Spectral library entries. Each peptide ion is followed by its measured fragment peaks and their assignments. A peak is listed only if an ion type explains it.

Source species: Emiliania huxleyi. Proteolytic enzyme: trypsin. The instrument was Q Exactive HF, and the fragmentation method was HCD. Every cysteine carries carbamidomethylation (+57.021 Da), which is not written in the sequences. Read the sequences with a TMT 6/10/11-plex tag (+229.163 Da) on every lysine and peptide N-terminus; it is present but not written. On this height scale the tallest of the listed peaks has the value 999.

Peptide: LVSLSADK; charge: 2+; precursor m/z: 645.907
230.170;999 <intact tag>
315.259;143 <a1>
343.254;223 <b1>
376.276;331 <y1>
414.328;26 <a2>
442.323;98 <b2>
491.303;24 <y2>
511.345;23 <b3-H2O>
529.355;62 <b3>
562.340;27 <y3>
642.439;28 <b4>
649.372;39 <y4>
729.471;21 <b5>
849.488;18 <y6>
915.536;25 <b7>
948.561;28 <y7>
How sure: 99%

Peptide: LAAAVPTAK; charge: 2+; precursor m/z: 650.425
181.097;22 <internal PT-H2O>
199.108;15 <internal PT>
214.119;37 <internal AAA>
230.170;999 <intact tag>
315.260;203 <a1>
343.255;321 <b1>
376.276;219 <y1>
386.297;64 <a2>
414.291;299 <b2>
447.313;136 <y2>
457.334;43 <a3>
485.329;376 <b3>
528.371;49 <a4>
530.351;15 <y3-H2O>
548.361;39 <y3>
556.366;521 <b4>
627.406;32 <y4-H2O>
627.438;40 <a5>
645.414;532 <y4>
655.434;144 <b5>
744.481;46 <y5>
815.520;28 <y6>
886.555;20 <y7>
957.592;20 <y8>
How sure: 99%

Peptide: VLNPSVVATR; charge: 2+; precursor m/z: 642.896
112.087;16 <immonium R-NH3>
157.109;13 <y1-H2O>
158.093;84 <y1-NH3>
175.119;199 <y1>
230.171;999 <intact tag>
259.140;40 <y2-NH3>
266.150;23 <internal PSV-H2O>
276.167;11 <y2>
284.161;31 <internal PSV>
301.244;191 <a1>
329.239;226 <b1>
330.178;17 <y3-NH3>
347.204;18 <y3>
383.230;16 <internal PSVV>
414.329;17 <a2>
442.323;82 <b2>
446.273;12 <y4>
528.372;21 <a3>
556.366;134 <b3>
722.441;22 <b5-H2O>
729.426;55 <y7>
740.451;38 <b5>
811.524;12 <a6>
826.440;12 <y8-NH3>
839.519;33 <b6>
843.470;32 <y8>
938.589;16 <b7>
956.553;74 <y9>
How sure: 99%